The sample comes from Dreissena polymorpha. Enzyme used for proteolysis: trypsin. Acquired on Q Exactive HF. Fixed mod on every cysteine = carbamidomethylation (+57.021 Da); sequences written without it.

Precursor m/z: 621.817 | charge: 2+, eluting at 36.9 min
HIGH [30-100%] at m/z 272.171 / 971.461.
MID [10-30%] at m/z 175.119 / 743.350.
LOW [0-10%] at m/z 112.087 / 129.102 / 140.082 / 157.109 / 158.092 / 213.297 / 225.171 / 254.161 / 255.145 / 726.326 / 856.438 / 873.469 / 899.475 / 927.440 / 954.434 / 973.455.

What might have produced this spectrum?
RICTPDIDPR, probability 0.99

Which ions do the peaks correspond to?
- 175.119: y1
- 272.171: y2
- 743.350: b6
- 856.438: b7
- 971.461: b8
- 157.109: y1-H2O
- 158.092: y1-NH3
- 254.161: y2-H2O
- 255.145: y2-NH3
- 726.326: b6-NH3
- 954.434: b8-NH3
- 112.087: Imm-R-NH3

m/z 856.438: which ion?
The peak at m/z 856.438 is assigned to b7, which represents the first 7 residues (RICTPDI), charge 1+.

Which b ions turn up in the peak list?
b6, b7 and b8.